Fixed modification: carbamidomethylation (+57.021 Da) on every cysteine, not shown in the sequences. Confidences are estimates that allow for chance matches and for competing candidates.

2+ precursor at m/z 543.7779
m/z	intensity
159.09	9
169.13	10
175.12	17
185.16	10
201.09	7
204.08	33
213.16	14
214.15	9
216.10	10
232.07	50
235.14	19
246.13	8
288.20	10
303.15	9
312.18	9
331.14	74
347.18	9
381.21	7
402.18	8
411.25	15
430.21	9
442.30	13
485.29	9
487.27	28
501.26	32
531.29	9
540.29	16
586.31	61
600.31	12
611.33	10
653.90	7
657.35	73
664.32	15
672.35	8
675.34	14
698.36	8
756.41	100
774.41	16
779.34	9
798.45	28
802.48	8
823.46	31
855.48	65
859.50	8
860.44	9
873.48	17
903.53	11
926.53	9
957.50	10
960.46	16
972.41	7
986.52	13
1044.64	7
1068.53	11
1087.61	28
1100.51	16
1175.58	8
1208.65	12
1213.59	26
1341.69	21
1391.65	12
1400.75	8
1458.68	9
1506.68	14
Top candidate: CAVVAPWGAR
Confidence in the match: 99%
Other contenders: none
Modified residues: only the fixed ones
Theoretical neutral mass: 1085.5440 Da
Mass error: -2.6 ppm
Backbone bonds with an ion: 6 of 9
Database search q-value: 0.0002
Protein match: Uncharacterized protein (NEMVEDRAFT_v1g100737, A7S1E8)
Protein positions: 15-24
Taxon: Nematostella vectensis
Marked peaks: 175.12 y1, 586.31 y5, 657.35 y6, 756.41 y7, 855.48 y8, 926.53 y9, 232.07 b2, 331.14 b3, 430.21 b4, 204.08 a2, 303.15 a3, 159.09 immonium W

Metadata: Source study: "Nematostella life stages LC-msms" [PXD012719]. Sample organism: Nematostella vectensis. Protease for the digest: trypsin. Measurements were performed with Q Exactive as the instrument. Fragments with a clear isotope pattern were recalculated as singly charged ions.